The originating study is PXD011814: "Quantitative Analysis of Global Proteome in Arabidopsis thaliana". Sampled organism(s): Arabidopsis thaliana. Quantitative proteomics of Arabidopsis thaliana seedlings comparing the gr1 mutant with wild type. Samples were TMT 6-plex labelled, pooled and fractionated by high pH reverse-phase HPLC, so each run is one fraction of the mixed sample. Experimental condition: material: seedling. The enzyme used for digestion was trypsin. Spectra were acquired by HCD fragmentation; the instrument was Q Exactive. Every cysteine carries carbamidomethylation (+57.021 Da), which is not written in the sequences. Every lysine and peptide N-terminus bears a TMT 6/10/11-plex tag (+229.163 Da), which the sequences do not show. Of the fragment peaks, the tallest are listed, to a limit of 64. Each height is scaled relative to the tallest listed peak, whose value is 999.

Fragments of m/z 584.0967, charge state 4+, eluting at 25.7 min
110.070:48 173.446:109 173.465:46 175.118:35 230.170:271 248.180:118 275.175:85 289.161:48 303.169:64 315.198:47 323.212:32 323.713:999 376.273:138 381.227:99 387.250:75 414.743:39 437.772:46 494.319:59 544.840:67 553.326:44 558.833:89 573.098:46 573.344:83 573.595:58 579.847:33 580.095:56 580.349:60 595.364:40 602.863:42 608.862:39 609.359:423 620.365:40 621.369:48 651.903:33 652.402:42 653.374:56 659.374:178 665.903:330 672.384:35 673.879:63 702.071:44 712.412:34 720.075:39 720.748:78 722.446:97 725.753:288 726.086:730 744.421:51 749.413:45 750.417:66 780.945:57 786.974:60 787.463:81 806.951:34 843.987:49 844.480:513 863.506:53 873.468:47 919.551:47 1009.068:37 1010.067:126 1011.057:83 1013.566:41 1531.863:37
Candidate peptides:
1. GKETLTELIEDNRK, almost certain
Theoretical neutral mass: 2332.3571 Da
Share of listed intensity explained: 53%
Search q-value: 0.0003
Neutral mass: 2332.358 Da
Stretches of unproven order: G1-E3, N12-R13
Explained peaks:
110.070 48 ?
173.446 109 ?
173.465 46 ?
175.118 35 ?
230.170 271 tag ion
248.180 118 ?
275.175 85 ?
289.161 48 ?
303.169 64 ?
315.198 47 y3-NH3++
323.212 32 ?
323.713 999 y3++
376.273 138 y1
381.227 99 y4++
387.250 75 b3++
414.743 39 ?
437.772 46 b4++
494.319 59 b5++
544.840 67 b6++
553.326 44 ?
558.833 89 y7++
573.098 46 ?
573.344 83 ?
573.595 58 ?
579.847 33 p-NH3++++
580.095 56 p-NH3++++ isotope
580.349 60 p-NH3++++ 2nd isotope
595.364 40 ?
602.863 42 ?
608.862 39 ?
609.359 423 b7++
620.365 40 ?
621.369 48 ?
651.903 33 ?
652.402 42 ?
653.374 56 b13+++
659.374 178 ?
665.903 330 b8++
672.384 35 ?
673.879 63 y9++
702.071 44 ?
712.412 34 ?
720.075 39 ?
720.748 78 ?
722.446 97 b9++
725.753 288 ?
726.086 730 ?
744.421 51 y4-NH3
749.413 45 ?
750.417 66 ?
780.945 57 y11++
786.974 60 b10++
787.463 81 ?
806.951 34 ?
843.987 49 ?
844.480 513 b11++
863.506 53 ?
873.468 47 y5-NH3
919.551 47 ?
1009.068 37 ?
1010.067 126 ?
1011.057 83 ?
1013.566 41 ?
1531.863 37 ?